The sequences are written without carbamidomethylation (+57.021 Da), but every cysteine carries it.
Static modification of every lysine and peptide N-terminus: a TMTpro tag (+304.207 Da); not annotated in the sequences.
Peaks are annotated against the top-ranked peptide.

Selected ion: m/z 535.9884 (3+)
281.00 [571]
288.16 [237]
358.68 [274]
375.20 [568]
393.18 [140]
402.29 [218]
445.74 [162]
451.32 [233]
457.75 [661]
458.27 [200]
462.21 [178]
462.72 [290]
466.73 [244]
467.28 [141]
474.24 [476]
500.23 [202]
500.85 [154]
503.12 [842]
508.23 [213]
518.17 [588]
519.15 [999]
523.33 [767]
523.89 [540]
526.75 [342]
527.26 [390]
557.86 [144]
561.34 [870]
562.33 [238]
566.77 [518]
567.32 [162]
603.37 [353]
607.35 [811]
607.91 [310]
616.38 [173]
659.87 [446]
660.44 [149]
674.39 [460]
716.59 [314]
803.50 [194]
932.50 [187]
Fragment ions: [(288.16, "y2"), (375.20, "y3"), (474.24, "y4"), (561.34, "y5"), (674.39, "y6"), (445.74, "y8^2+"), (603.37, "b4"), (358.68, "b5^2+"), (932.50, "b7"), (466.73, "b7^2+"), (523.33, "b8^2+"), (567.32, "b9^2+"), (616.38, "b10^2+"), (659.87, "b11^2+"), (716.59, "b12^2+"), (457.75, "b7-H2O^2+"), (607.35, "b10-H2O^2+"), (393.18, "b6-H2O^2+ or y7-H2O^2+"), (402.29, "y7^2+ or b6^2+"), (803.50, "b6 or y7"), (562.33, "y5 iso1")]
Call: LGGALSELSVSLR
Probability correct: 99%
Also possible: nothing close
Elemental formula: C64[13C]7H125N17[15N]2O22
Explained intensity: 53%
Organism: Streptomyces formicae
Order not shown by the fragments: L1-A4, S6-E7

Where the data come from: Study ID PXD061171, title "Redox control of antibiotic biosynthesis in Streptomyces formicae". Origin (species): Streptomyces formicae. Recorded for this sample: material: whole-cell biomass; medium: SFM agar; time: 5 days growth. Digestion of the proteins employed trypsin. Recorded with CID fragmentation (instrument: Orbitrap Eclipse). Fragments were measured at unit resolution, so match them within 0.5 m/z.